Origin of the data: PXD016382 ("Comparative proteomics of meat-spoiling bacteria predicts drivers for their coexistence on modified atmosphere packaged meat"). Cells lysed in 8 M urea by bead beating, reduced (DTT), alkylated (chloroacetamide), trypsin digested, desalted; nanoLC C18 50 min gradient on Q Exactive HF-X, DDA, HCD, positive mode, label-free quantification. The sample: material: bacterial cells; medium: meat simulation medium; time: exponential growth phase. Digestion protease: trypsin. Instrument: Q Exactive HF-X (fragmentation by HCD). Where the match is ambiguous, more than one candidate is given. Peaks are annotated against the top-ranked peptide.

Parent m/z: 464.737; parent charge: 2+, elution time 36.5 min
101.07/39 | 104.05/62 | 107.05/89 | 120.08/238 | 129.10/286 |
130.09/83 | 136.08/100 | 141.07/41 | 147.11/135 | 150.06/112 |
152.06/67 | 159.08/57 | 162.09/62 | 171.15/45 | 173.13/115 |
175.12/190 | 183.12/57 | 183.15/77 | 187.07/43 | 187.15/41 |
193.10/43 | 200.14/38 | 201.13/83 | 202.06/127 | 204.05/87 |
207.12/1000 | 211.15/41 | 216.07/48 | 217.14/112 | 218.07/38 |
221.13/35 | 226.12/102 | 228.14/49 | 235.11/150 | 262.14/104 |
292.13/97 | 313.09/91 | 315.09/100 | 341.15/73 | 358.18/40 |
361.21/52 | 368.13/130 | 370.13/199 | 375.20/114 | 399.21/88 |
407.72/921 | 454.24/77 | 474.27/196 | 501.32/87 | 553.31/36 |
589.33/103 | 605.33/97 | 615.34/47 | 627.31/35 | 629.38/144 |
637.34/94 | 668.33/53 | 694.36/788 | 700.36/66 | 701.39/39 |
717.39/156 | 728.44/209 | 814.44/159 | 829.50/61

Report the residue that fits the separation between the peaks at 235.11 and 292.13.
A gap of 57.02 fits glycine (G), residue mass 57.02.

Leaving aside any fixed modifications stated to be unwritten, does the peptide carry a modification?
No, nothing to report.

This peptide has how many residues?
8 residues in total.

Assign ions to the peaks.
175.12 y1 +R
375.20 y3 +AE
474.27 y4 +V
637.34 y5 +Y
694.36 y6 +G
235.11 b2 +SF
292.13 b3 +G
358.18 y3-NH3
207.12 a2
120.08 imm(F)
136.08 imm(Y)

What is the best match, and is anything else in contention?
SFGYVAER (prob. 99%)
Probably mixed in: LPQDIVDK (2+, m/z 464.27): y1 147.11, b2 211.15, y2 262.14, y3 361.21, b4 454.24, y5 589.33, y6 717.39, y7 814.44